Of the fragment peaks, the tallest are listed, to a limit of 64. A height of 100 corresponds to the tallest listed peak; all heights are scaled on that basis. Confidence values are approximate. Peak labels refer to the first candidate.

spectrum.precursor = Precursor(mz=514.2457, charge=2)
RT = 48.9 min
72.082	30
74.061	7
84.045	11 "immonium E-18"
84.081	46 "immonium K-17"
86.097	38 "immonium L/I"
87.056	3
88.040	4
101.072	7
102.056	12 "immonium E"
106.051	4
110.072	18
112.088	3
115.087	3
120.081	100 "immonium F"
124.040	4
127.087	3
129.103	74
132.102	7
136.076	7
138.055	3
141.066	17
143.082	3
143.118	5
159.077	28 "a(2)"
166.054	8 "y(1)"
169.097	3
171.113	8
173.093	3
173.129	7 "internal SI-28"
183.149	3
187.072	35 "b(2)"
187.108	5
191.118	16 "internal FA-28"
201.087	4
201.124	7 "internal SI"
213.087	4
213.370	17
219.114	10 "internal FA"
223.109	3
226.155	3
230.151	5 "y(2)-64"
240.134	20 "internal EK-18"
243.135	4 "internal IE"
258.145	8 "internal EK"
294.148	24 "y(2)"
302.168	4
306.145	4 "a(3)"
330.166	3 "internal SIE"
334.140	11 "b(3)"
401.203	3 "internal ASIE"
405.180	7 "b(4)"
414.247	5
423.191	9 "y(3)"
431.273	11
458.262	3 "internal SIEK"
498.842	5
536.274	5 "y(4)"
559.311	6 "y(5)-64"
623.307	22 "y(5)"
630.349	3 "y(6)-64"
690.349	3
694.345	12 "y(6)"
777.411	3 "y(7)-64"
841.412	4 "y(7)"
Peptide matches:
* GEFASIEKM[Oxidation] [99%]
Molecular formula: C44H70N10O16S; Monoisotopic mass: 1026.4692 Da; Precursor mass error: +7.4 ppm; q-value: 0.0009; Measured neutral mass: 1026.477 Da

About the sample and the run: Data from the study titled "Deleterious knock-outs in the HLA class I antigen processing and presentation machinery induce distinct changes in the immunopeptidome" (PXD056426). The biological material was derived from Homo sapiens. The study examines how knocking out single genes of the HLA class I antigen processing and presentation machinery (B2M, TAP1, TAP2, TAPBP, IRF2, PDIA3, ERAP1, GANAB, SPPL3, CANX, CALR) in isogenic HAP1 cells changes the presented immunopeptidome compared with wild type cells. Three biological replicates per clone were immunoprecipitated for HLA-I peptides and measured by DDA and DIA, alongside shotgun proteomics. Sample conditions: strain: HAP1; material: cultured cells; extract: HLA class I immunopeptides (W6/32 immunoprecipitation). Measurement was carried out with no protease digestion. Instrument: Q Exactive HF, HCD.